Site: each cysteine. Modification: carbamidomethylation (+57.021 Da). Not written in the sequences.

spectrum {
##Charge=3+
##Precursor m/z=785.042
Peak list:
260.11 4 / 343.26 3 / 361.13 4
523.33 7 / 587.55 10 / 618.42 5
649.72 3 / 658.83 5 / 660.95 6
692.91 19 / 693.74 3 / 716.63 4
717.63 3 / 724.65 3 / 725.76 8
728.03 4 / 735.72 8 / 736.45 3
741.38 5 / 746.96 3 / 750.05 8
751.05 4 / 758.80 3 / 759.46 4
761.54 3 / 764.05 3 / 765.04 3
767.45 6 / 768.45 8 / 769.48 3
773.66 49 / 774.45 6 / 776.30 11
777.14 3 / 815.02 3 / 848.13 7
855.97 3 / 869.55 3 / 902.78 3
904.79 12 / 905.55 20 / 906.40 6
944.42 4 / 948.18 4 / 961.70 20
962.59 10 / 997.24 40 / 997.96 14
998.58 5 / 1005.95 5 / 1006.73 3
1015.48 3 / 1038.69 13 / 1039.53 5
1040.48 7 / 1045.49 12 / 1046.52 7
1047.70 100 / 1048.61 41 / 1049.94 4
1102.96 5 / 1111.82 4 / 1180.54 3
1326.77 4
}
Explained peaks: 618.42 [y6], 1045.49 [y11], 587.55 [y12(2+) +K], 725.76 [y14(2+) +EF], 848.13 [y16(2+) +NM], 961.70 [y18(2+) +IN], 997.24 [y19(2+) +A], 1111.82 [y21(2+) +QT], 773.66 [b7], 904.79 [b8 +M], 1038.69 [b20-H2O(2+) or y20-H2O(2+)], 1047.70 [y20(2+) or b20(2+)], 1046.52 [y11 iso1]
Sequence: MQTAINNMEFKPGGTDTGEAIK, probability 99%
Modifications: none
Formula: C99H161N27O35S2
Monoisotopic mass: 2352.1090 Da
Matched intensity: 48%
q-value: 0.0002
Measured neutral mass: 2352.104 Da
Order not shown by the fragments: Q2-T3, I5-N6, E9-F10, P12-D16, T17-K22

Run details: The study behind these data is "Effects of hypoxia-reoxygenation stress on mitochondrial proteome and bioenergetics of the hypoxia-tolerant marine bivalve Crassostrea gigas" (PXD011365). Species sampled: Magallana gigas. Recorded for this sample: material: gill mitochondria; extract: phosphoprotein-enriched mitochondrial proteins. Protease used: trypsin. The fragment scans are low resolution (about ±0.5 m/z).